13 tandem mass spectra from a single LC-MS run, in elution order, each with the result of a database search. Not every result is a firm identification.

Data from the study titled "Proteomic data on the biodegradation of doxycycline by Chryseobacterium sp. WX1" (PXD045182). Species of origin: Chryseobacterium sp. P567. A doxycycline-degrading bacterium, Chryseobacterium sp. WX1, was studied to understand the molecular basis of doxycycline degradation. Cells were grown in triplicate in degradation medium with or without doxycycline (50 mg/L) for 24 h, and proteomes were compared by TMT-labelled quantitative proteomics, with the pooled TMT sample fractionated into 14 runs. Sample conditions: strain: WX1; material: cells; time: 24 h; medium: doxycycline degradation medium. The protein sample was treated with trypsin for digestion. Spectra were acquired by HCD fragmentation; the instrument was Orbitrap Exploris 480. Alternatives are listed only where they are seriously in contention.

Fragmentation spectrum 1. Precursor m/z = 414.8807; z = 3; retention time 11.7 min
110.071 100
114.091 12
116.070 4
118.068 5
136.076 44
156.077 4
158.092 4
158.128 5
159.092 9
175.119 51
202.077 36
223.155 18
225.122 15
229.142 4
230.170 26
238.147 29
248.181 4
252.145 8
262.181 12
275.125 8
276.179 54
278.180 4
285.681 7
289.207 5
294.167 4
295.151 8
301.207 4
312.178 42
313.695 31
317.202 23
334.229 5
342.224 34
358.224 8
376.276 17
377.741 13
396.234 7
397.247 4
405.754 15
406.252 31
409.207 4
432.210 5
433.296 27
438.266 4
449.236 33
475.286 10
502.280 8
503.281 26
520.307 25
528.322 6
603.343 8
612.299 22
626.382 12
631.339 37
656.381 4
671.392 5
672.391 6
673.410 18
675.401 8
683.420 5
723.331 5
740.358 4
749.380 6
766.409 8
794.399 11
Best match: (+229.16)-SWQYHHR
How sure: near certain
Monoisotopic mass: 1241.6257 Da; Observed mass: 1241.620 Da
Ion assignments:
* 110.07 = imm H
* 136.08 = imm Y
* 158.09 = y1-NH3
* 159.09 = imm W
* 175.12 = y1
* 225.12 = y3++
* 230.17 = intact tag
* 275.13 = internal HH
* 289.21 = a1
* 294.17 = y2-H2O
* 295.15 = y2-NH3
* 312.18 = y2
* 317.20 = b1
* 409.21 = parent-NH3+++
* 432.21 = y3-NH3
* 449.24 = y3
* 475.29 = a2
* 503.28 = b2
* 603.34 = a3
* 612.30 = y4
* 631.34 = b3
* 723.33 = y5-NH3
* 740.36 = y5
* 766.41 = a4
* 794.40 = b4

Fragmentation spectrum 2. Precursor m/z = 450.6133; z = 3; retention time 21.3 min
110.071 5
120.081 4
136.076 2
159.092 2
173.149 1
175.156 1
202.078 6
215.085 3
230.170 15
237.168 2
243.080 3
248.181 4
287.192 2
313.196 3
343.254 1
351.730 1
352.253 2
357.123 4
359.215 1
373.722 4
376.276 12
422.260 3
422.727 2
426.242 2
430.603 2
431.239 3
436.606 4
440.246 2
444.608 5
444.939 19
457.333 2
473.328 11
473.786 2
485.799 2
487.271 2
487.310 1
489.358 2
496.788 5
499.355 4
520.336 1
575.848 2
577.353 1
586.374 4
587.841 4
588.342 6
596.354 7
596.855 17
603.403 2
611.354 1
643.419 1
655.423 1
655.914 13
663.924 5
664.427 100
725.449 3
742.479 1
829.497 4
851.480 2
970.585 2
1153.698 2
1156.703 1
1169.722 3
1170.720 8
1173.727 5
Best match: (+229.16)-LRPENIK(+229.16), carrying a sodium ion in place of a proton (+21.982 Da) at an undetermined site
How sure: likely
Observed mass: 1348.818 Da
Ion assignments:
* 230.17 = intact tag
* 343.25 = b1
* 376.28 = y1
* 422.73 = b5-NH3++
* 426.24 = y5++
* 431.24 = b5++
* 444.61 = parent-H2O+++
* 444.94 = parent-NH3+++
* 489.36 = y2
* 499.36 = b2
* 586.37 = y3-NH3
* 603.40 = y3
* 851.48 = y5

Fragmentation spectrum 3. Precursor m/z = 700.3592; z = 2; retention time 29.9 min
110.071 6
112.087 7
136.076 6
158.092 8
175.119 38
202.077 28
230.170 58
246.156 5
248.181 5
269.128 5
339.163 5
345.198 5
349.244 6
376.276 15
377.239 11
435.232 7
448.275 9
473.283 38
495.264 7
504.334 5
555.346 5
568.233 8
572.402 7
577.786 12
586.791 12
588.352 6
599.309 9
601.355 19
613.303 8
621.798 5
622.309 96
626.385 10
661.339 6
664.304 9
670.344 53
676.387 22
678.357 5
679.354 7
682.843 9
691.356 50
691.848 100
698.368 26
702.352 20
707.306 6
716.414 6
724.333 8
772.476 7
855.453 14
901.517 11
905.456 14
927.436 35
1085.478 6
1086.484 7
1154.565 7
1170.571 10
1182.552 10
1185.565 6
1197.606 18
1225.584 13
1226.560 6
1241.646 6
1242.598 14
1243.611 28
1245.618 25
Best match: (+229.16)-FAIDNDLNAR, carrying a sodium ion in place of a proton (+21.982 Da) at an undetermined site
How sure: very likely
Observed mass: 1398.704 Da
Ion assignments:
* 112.09 = imm R-NH3
* 158.09 = y1-NH3
* 175.12 = y1
* 230.17 = intact tag
* 246.16 = y2
* 349.24 = a1
* 377.24 = b1
* 448.28 = b2
* 473.28 = y4
* 691.36 = parent-H2O++
* 691.85 = parent-NH3++
* 698.37 = b4
* 702.35 = y6
* 927.44 = b6
* 1154.57 = b8

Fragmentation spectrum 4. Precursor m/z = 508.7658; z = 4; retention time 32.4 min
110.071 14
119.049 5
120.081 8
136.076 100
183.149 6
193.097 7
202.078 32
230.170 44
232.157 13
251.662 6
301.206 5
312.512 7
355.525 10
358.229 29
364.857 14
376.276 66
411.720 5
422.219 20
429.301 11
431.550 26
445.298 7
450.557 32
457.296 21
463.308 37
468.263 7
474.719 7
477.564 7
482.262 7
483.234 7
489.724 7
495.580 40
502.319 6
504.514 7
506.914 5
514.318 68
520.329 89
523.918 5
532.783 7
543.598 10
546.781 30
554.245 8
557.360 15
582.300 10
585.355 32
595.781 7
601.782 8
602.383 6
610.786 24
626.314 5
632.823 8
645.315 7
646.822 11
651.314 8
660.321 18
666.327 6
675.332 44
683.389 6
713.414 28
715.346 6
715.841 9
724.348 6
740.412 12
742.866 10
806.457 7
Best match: (+229.16)-AGVGAQVLEAEGYGSK(+229.16) with a calcium ion in place of two protons (+37.947 Da) (unlocalised)
How sure: very likely
Observed mass: 2031.034 Da
Ion assignments:
* 136.08 = imm Y
* 230.17 = intact tag
* 232.16 = y2++
* 251.66 = y3-H2O++
* 301.21 = b1
* 358.23 = b2
* 376.28 = y1
* 429.30 = a3
* 445.30 = y2-H2O
* 457.30 = b3
* 463.31 = y2
* 502.32 = y3-H2O
* 504.51 = parent-NH3++++
* 514.32 = b4
* 520.33 = y3
* 554.25 = y8++
* 557.36 = a5
* 585.36 = b5
* 601.78 = y9-H2O++
* 610.79 = y9++
* 651.31 = y10-H2O++
* 660.32 = y10++
* 683.39 = y4
* 713.41 = b6
* 715.35 = y11-H2O++
* 715.84 = y11-NH3++
* 724.35 = y11++
* 740.41 = y5

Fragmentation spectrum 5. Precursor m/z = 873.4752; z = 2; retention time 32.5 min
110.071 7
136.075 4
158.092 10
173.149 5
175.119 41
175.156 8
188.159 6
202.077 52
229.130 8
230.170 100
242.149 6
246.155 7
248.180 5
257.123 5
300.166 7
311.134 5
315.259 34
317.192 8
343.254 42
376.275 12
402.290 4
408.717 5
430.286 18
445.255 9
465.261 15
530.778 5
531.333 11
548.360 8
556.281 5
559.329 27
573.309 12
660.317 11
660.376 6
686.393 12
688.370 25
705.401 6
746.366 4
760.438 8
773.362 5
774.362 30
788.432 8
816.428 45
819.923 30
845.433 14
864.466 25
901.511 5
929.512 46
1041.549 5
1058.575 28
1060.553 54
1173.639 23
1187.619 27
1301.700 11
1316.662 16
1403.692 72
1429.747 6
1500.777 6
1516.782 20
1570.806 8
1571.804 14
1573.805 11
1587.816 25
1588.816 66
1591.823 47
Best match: (+229.16)-LSEEQLMIQQAAR
How sure: near certain
Monoisotopic mass: 1744.9345 Da; Observed mass: 1744.936 Da
Ion assignments:
* 158.09 = y1-NH3
* 175.12 = y1
* 229.13 = y2-NH3
* 230.17 = intact tag
* 242.15 = internal QL
* 246.16 = y2
* 257.12 = internal QQ
* 300.17 = y3-NH3
* 315.26 = a1
* 317.19 = y3
* 343.25 = b1
* 402.29 = a2
* 430.29 = b2
* 445.26 = y4
* 531.33 = a3
* 556.28 = y5-NH3
* 559.33 = b3
* 573.31 = y5
* 660.38 = a4
* 686.39 = y6
* 688.37 = b4
* 788.43 = a5
* 816.43 = b5
* 864.47 = parent-H2O++
* 929.51 = b6
* 1041.55 = y9-NH3
* 1058.58 = y9
* 1060.55 = b7
* 1173.64 = b8
* 1187.62 = y10
* 1301.70 = b9
* 1316.66 = y11
* 1403.69 = y12
* 1429.75 = b10

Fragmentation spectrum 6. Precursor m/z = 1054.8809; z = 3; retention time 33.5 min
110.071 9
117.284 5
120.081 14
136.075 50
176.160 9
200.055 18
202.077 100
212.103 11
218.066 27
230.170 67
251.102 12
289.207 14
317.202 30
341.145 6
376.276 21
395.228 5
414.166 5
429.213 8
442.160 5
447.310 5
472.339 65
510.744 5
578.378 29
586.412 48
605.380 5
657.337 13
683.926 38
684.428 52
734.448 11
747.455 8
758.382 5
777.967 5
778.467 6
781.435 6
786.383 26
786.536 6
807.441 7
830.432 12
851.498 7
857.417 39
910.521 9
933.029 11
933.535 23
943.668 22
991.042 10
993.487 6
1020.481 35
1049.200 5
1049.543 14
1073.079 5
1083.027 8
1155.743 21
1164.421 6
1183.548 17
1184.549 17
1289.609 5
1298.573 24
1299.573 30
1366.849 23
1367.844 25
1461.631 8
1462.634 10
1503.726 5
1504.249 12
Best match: (+229.16)-SPNEEAYYN(+0.98)YFSNPTPDK(+229.16)PLK(+229.16)
How sure: very likely
Monoisotopic mass: 3161.6166 Da; Observed mass: 3161.621 Da
Ion assignments:
* 120.08 = imm F
* 136.08 = imm Y
* 212.10 = internal PN
* 230.17 = intact tag
* 289.21 = a1
* 317.20 = b1
* 341.15 = internal PNE
* 376.28 = y1
* 442.16 = internal YYN(+0.98)
* 472.34 = y4++
* 578.38 = y6++
* 586.41 = y3
* 657.34 = b4
* 734.45 = y9++
* 758.38 = a5
* 777.97 = y10++
* 778.47 = y10++ 13C
* 786.38 = b5
* 851.50 = y11++
* 857.42 = b6
* 933.03 = y12++
* 933.54 = y12++ 13C
* 943.67 = y4
* 1020.48 = b7
* 1049.20 = parent-NH3+++
* 1049.54 = parent-NH3+++ 13C
* 1155.74 = y6
* 1183.55 = b8
* 1184.55 = b8 13C
* 1298.57 = b9
* 1299.57 = b9 13C
* 1461.63 = b10
* 1462.63 = b10 13C

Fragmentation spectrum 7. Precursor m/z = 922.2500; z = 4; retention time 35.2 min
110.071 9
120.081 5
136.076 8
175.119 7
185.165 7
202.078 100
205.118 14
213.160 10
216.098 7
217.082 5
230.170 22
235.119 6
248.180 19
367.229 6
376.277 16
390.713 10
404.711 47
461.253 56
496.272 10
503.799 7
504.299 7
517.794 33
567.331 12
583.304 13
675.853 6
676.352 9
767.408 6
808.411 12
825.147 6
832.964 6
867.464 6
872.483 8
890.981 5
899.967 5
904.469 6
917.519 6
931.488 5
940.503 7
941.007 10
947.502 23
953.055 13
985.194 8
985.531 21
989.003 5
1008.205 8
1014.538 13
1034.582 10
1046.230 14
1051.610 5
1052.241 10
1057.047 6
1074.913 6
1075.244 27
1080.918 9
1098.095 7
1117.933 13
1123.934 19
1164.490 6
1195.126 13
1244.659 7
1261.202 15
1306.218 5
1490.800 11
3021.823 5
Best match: (+229.16)-HESPQLIVIEN(+0.98)GK(+229.16)PVNSASHQDISLSQIVS
How sure: very likely
Monoisotopic mass: 3684.9728 Da; Observed mass: 3684.971 Da
Ion assignments:
* 110.07 = imm H
* 205.12 = y2
* 230.17 = intact tag
* 367.23 = b1
* 404.71 = b5++
* 461.25 = b6++
* 496.27 = b2
* 517.79 = b7++
* 567.33 = b8++
* 583.30 = b3
* 808.41 = b5
* 904.47 = b6-NH3
* 947.50 = b22+++
* 985.19 = b23+++
* 985.53 = b23+++ 13C
* 1034.58 = b7
* 1080.92 = b26+++
* 1490.80 = b11

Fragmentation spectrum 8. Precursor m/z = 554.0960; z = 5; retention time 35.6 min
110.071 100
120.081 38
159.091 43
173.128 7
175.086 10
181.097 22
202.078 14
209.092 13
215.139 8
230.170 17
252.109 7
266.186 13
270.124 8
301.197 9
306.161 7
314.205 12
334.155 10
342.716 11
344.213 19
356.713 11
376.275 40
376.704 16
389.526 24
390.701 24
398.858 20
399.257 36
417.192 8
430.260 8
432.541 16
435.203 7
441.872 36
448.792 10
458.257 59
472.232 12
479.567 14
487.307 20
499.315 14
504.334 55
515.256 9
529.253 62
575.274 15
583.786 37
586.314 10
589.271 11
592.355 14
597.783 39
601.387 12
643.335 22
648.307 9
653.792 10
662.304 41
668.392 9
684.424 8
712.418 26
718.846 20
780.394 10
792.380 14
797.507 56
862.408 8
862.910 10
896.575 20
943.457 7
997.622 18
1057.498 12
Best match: (+229.16)-NNAGGHYNHELFWTVLT(-18.01)PQK(+229.16)
How sure: very likely
Monoisotopic mass: 2765.4444 Da; Observed mass: 2765.444 Da
Ion assignments:
* 110.07 = imm H
* 120.08 = imm F
* 159.09 = imm W
* 181.10 = internal T(-18.01)P
* 230.17 = intact tag
* 252.11 = internal NH
* 301.20 = y3++
* 306.16 = internal FW-CO
* 314.21 = internal TVL
* 334.16 = internal FW
* 342.72 = y4++
* 344.21 = b1
* 376.28 = y1
* 390.70 = b6++
* 398.86 = b9+++
* 399.26 = y5++
* 417.19 = internal FWT-H2O
* 430.26 = a2
* 435.20 = internal FWT
* 441.87 = b10+++
* 448.79 = y6++
* 458.26 = b2
* 472.23 = b7++
* 479.57 = b11+++
* 487.31 = y2-NH3
* 499.32 = y7++
* 504.33 = y2
* 529.25 = b8++
* 586.31 = b4
* 589.27 = b9-NH3++
* 592.36 = y8++
* 597.78 = b9++
* 601.39 = y3
* 643.34 = b5
* 653.79 = b10-NH3++
* 662.30 = b10++
* 684.42 = y4
* 718.85 = b11++
* 780.39 = b6
* 792.38 = b12++
* 797.51 = y5
* 896.58 = y6
* 943.46 = b7
* 997.62 = y7
* 1057.50 = b8

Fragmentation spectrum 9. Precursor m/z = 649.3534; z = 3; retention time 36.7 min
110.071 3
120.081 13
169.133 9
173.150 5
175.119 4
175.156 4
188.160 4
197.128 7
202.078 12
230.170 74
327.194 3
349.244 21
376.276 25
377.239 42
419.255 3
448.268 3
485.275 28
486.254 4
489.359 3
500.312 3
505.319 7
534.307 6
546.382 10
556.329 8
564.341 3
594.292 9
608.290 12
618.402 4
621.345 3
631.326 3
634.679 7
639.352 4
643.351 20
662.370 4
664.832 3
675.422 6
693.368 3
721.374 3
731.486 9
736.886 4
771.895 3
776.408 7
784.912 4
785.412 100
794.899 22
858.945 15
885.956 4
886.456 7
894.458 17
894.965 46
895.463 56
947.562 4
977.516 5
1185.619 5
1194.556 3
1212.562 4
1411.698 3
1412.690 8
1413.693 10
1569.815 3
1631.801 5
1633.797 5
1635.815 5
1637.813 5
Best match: (+229.16)-FPSTVSESELLEK(+229.16) with a sodium ion in place of a proton (+21.982 Da); the site is not settled
How sure: very likely
Observed mass: 1945.038 Da
Ion assignments:
* 120.08 = imm F
* 230.17 = intact tag
* 349.24 = a1
* 376.28 = y1
* 377.24 = b1
* 485.28 = y6++
* 505.32 = y2
* 618.40 = y3
* 643.35 = parent-H2O+++
* 662.37 = b4
* 693.37 = y10++
* 731.49 = y4
* 736.89 = y11++
* 776.41 = y12-H2O++
* 785.41 = y12++
* 977.52 = b7
* 1185.62 = y8
* 1569.82 = y12

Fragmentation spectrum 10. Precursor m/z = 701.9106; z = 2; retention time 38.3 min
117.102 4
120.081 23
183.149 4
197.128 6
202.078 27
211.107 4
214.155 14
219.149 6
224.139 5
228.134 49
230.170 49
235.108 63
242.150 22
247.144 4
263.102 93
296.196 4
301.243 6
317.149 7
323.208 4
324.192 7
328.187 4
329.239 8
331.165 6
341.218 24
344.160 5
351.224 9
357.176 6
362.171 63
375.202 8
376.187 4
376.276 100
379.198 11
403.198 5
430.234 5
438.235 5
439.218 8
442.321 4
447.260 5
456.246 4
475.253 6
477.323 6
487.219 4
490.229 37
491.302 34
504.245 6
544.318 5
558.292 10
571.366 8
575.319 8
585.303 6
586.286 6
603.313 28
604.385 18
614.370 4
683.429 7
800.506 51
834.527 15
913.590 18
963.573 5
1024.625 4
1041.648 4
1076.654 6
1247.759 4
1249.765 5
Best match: DFVQLVPLDK(+229.16)
How sure: near certain
Monoisotopic mass: 1401.8071 Da; Observed mass: 1401.807 Da
Ion assignments:
* 120.08 = imm F
* 197.13 = internal VP
* 214.16 = internal QL-CO
* 219.15 = internal FV-CO
* 228.13 = internal VQ
* 230.17 = intact tag
* 235.11 = a2
* 242.15 = internal QL
* 247.14 = internal FV
* 263.10 = b2
* 341.22 = internal VQL
* 344.16 = b3-H2O
* 362.17 = b3
* 375.20 = internal FVQ
* 376.28 = y1
* 490.23 = b4
* 491.30 = y2
* 575.32 = a5
* 585.30 = b5-H2O
* 586.29 = b5-NH3
* 603.31 = b5
* 604.39 = y3
* 683.43 = y4-H2O
* 800.51 = y5
* 913.59 = y6
* 1024.63 = y7-NH3
* 1041.65 = y7

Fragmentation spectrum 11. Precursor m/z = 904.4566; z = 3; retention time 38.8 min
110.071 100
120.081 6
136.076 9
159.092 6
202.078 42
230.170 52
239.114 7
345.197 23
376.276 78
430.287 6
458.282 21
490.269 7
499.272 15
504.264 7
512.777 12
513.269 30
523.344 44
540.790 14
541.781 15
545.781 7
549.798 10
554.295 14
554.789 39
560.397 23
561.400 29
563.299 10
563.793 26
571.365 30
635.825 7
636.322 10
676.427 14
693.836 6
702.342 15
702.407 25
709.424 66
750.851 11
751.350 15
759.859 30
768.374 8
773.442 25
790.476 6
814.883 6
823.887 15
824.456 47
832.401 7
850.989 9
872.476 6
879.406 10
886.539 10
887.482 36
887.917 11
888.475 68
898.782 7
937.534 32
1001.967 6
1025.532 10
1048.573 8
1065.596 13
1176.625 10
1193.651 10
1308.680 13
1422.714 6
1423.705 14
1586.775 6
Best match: (+229.16)-DIIMAN(+0.98)HTYNDQQIDWFK(+229.16)
How sure: likely
Alternatives: (+229.16)-DIIMANHTYN(+0.98)DQQIDWFK(+229.16) [long shot]
Observed mass: 2710.348 Da
Ion assignments, taking the likeliest candidate:
* 110.07 = imm H
* 120.08 = imm F
* 136.08 = imm Y
* 159.09 = imm W
* 230.17 = intact tag
* 239.11 = internal HT
* 345.20 = b1
* 376.28 = y1
* 430.29 = a2
* 458.28 = b2
* 504.26 = b7-H2O++
* 513.27 = b7++
* 523.34 = y2
* 554.79 = b8-H2O++
* 563.79 = b8++
* 571.37 = b3
* 636.32 = b9-H2O++
* 693.84 = b10-NH3++
* 702.34 = b10++
* 702.41 = b4
* 709.42 = y3
* 750.85 = b11-H2O++
* 751.35 = b11-NH3++
* 759.86 = b11++
* 773.44 = b5
* 814.88 = b12-H2O++
* 823.89 = b12++
* 824.46 = y4
* 879.41 = b13-NH3++
* 887.92 = b13++
* 888.48 = b6
* 898.78 = parent-NH3+++
* 937.53 = y5
* 1001.97 = b15++
* 1025.53 = b7
* 1048.57 = y6-NH3
* 1065.60 = y6
* 1176.63 = y7-NH3
* 1193.65 = y7
* 1308.68 = y8
* 1422.71 = y9

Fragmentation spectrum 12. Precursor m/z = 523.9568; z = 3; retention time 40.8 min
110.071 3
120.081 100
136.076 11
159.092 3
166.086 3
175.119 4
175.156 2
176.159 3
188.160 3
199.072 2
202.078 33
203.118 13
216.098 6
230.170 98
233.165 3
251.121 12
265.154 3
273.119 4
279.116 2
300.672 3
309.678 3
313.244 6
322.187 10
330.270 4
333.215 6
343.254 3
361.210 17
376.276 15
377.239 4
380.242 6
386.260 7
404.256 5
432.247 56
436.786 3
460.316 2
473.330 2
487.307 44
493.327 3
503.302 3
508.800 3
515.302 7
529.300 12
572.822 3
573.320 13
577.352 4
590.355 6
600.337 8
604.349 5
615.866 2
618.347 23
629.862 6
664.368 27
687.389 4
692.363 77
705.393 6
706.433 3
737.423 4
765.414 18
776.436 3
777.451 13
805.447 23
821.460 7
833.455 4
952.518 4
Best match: (+229.16)-MAPYIFME(-18.01)K(+229.16)
How sure: very likely
Monoisotopic mass: 1568.8501 Da; Observed mass: 1568.849 Da
Ion assignments:
* 120.08 = imm F
* 136.08 = imm Y
* 230.17 = intact tag
* 251.12 = internal FM-CO
* 279.12 = internal FM
* 300.67 = y3-H2O++
* 309.68 = y3++
* 333.22 = a1
* 361.21 = b1
* 376.28 = y1
* 404.26 = a2
* 432.25 = b2
* 487.31 = y2
* 529.30 = b3
* 600.34 = y3-H2O
* 618.35 = y3
* 664.37 = a4
* 692.36 = b4
* 765.41 = y4
* 777.45 = a5
* 805.45 = b5
* 952.52 = b6

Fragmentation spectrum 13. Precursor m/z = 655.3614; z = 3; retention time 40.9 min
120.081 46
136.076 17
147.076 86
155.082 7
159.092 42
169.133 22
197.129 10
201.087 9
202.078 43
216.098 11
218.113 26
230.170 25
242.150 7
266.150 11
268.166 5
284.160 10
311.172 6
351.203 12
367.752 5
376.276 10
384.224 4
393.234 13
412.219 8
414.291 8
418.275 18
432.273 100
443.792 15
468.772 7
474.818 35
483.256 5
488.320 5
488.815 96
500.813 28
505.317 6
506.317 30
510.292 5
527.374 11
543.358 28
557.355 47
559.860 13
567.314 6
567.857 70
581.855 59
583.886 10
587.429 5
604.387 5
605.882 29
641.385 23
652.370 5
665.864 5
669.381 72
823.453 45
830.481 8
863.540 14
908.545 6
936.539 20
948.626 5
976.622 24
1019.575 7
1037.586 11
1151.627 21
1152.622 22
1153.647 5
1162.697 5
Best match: (+229.16)-YLYPGLTNPVSAGIAAQ
How sure: near certain
Monoisotopic mass: 1963.0618 Da; Observed mass: 1963.062 Da
Ion assignments:
* 136.08 = imm Y
* 147.08 = y1
* 201.09 = y2-NH3
* 216.10 = internal SAG
* 218.11 = y2
* 230.17 = intact tag
* 242.15 = internal AGI
* 266.15 = internal PVS-H2O
* 268.17 = internal PGL
* 284.16 = internal PVS
* 311.17 = internal NPV
* 384.22 = y4-H2O
* 393.23 = b1
* 412.22 = internal TNPV
* 483.26 = internal PGLTN
* 506.32 = b2
* 641.39 = a3
* 669.38 = b3
* 823.45 = b5
* 908.55 = a6
* 936.54 = b6
* 1019.58 = b7-H2O
* 1037.59 = b7
* 1151.63 = b8
* 1152.62 = b8 13C